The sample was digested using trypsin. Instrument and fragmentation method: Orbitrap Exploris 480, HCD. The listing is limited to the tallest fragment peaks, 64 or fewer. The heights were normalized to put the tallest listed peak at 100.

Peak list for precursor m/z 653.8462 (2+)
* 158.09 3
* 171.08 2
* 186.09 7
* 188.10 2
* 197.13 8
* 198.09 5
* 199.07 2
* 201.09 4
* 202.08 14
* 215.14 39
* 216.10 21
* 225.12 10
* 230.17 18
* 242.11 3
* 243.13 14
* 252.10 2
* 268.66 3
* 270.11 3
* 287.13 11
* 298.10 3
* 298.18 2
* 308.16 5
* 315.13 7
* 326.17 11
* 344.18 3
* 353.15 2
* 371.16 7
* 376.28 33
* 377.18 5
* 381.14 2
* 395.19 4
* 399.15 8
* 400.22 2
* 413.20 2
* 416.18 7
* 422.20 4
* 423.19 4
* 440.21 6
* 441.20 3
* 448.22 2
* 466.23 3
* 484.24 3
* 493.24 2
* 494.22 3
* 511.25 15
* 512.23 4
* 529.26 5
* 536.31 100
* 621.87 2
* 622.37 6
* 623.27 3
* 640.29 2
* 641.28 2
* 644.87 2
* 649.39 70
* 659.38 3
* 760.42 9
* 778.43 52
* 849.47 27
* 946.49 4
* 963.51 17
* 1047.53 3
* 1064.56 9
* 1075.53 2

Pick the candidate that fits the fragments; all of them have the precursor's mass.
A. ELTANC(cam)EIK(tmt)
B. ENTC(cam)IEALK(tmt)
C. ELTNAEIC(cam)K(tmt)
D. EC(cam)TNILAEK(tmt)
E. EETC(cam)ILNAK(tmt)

Answer: C
Matched b and y ions: 7 for A, 1 for B, 10 for C, 1 for D and 1 for E.

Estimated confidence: almost certain, 99%
Identified fragments: y1 376.28 | y2 536.31 | y3 649.39 | y4 778.43 | y5 849.47 | y6 963.51 | y7 1064.56 | b2 243.13 | b3 344.18 | b5 529.26 | y4-18 760.42 | y6-17 946.49 | y7-17 1047.53 | b2-18 225.12 | b3-18 326.17 | b4-18 440.21 | b4-17 441.20 | b5-18 511.25 | b5-17 512.23 | b6-18 640.29 | b6-17 641.28 | a2 215.14 | int NA-28 158.09 | int NA 186.09 | int TN-28 188.10 | int TN-18 198.09 | int AE 201.09 | int TN 216.10 | int TNA 287.13 | int NAE 315.13 | int LTNA 400.22 | int TNAE 416.18 | tag ion 230.17